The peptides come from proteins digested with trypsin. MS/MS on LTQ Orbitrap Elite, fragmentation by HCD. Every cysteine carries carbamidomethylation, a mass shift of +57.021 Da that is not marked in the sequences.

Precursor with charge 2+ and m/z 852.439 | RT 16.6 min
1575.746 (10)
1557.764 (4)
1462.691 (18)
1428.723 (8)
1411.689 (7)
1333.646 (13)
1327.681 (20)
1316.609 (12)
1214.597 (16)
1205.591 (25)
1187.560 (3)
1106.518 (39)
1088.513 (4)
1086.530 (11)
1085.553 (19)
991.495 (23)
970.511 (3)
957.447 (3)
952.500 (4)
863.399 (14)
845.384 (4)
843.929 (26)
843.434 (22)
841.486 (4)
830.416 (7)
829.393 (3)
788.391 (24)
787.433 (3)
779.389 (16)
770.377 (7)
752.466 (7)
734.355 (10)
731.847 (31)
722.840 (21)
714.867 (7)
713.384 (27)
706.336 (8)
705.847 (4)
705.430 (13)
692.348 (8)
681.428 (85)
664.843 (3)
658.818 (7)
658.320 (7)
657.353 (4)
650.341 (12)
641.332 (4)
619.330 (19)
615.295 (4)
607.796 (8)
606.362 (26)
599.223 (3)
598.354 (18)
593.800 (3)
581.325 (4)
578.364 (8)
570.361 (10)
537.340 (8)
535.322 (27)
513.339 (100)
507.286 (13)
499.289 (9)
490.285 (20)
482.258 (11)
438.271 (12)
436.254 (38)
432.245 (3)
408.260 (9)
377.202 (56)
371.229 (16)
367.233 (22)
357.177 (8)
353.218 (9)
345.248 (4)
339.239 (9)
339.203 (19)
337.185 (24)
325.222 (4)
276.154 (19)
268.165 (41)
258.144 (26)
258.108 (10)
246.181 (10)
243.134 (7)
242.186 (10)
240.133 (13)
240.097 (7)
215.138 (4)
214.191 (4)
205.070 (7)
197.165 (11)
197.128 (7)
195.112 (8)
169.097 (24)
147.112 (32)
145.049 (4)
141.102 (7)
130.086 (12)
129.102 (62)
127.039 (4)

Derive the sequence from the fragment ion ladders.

From precursor m/z 852.439 and charge 2+, the neutral mass comes to 1702.863 Da.

Beginning at water plus a proton (19.018), read the y ions from the C-terminus:
y1 147.112: +128.094 = K
y2 276.154: +129.042 = E
y3 377.202: +101.048 = T
y4 490.285: +113.083 = L/I
y5 619.330: +129.045 = E
y6 734.355: +115.025 = D
y7 863.399: +129.044 = E
y8 991.495: +128.096 = K
y9 1106.518: +115.023 = D
y10 1205.591: +99.073 = V
y11 1333.646: +128.055 = Q
y12 1462.691: +129.045 = E
From: last y ion; to: whole peptide (MH+); difference: 241.18 = a mass that would fit K + L/I

Series: b; read from: N-terminus; start: a proton (1.007):
b2 242.186: +241.179 = a mass that would fit K + L/I
b3 371.229: +129.043 = E
b4 499.289: +128.060 = Q
b5 598.354: +99.065 = V
b6 713.384: +115.030 = D
b7 841.486: +128.102 = K
b8 970.511: +129.025 = E
b9 1085.553: +115.042 = D
b10 1214.597: +129.044 = E
b11 1327.681: +113.084 = L/I
b12 1428.723: +101.042 = T
b13 1557.764: +129.041 = E
Remainder from the last b ion to MH+ minus water: 128.10 = K

These steps get as far as (241.179 Da)EQVDKEDELTEK, leaving the gaps open. Leu and Ile weigh the same, so both are written L.

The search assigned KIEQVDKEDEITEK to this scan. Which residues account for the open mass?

KI accounts for the 241.179 gap (calc. 241.179).
Whole peptide: calculated 1702.863 Da, measured 1702.863.

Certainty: firm, 99%
Fragment annotation:
- 129.102: y1-H2O+
- 130.086: y1-NH3+
- 147.112: y1+
- 197.128: int. IT-H2O
- 214.191: a2+
- 215.138: int. IT
- 240.097: int. EQ-H2O
- 242.186: b2+
- 243.134: int. IE
- 258.108: int. EQ
- 258.144: y2-H2O+
- 276.154: y2+
- 353.218: b3-H2O+
- 357.177: int. EQV
- 371.229: b3+
- 377.202: y3+
- 482.258: b4-NH3+
- 490.285: y4+
- 499.289: b4+
- 570.361: a5+
- 581.325: b5-NH3+
- 598.354: b5+
- 607.796: b10++
- 619.330: y5+
- 658.320: y11-H2O++
- 658.818: y11-NH3++
- 705.847: b12-H2O++
- 713.384: b6+
- 714.867: b12++
- 722.840: y12-H2O++
- 731.847: y12++
- 734.355: y6+
- 770.377: b13-H2O++
- 779.389: b13++
- 788.391: y13++
- 841.486: b7+
- 843.434: parent-H2O++
- 843.929: parent-NH3++
- 845.384: y7-H2O+
- 863.399: y7+
- 952.500: b8-H2O+
- 970.511: b8+
- 991.495: y8+
- 1085.553: b9+
- 1088.513: y9-H2O+
- 1106.518: y9+
- 1187.560: y10-H2O+
- 1205.591: y10+
- 1214.597: b10+
- 1316.609: y11-NH3+
- 1327.681: b11+
- 1333.646: y11+
- 1411.689: b12-NH3+
- 1428.723: b12+
- 1462.691: y12+
- 1557.764: b13+